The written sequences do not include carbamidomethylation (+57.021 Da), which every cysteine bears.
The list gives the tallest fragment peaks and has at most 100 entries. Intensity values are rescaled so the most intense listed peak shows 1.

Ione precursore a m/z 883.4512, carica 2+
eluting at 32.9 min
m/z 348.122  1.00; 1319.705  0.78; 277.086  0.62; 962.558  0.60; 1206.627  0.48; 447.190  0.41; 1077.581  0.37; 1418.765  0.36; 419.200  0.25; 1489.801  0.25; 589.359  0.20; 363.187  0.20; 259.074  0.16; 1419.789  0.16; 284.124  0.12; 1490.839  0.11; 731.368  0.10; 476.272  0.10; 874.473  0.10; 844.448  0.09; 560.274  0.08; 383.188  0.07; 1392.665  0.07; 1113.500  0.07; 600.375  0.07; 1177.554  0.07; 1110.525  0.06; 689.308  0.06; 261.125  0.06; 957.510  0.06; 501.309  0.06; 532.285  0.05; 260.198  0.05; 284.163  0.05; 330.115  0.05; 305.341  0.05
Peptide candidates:
#1 M(ox)EAVLEDPYILISEK: near certain
Error: +1.3 ppm
Share of listed intensity explained: 81%
Species: Myxococcus xanthus
Order not shown by the fragments: M1-E2, P8-I10, S13-K15
Ion assignments: 363.187 is y3 +SEK; 476.272 is y4 +I; 589.359 is y5 +L; 962.558 is y8 +PYI; 1077.581 is y9 +D; 1206.627 is y10 +E; 1319.705 is y11 +L; 1418.765 is y12 +V; 1489.801 is y13 +A; 277.086 is b2 +M(ox)E; 348.122 is b3 +A; 447.190 is b4 +V; 560.274 is b5 +L; 689.308 is b6 +E; 1177.554 is b10; 259.074 is b2-H2O; 284.124 is b3-CH4SO; 330.115 is b3-H2O; 261.125 is PY internal; 600.375 is PYILI internal

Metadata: The sample was sourced from Myxococcus xanthus DK 1622. Sample conditions: strain: DK1622 background; material: cells. The digest was prepared with trypsin. Run on Orbitrap Exploris 480, fragmented with HCD.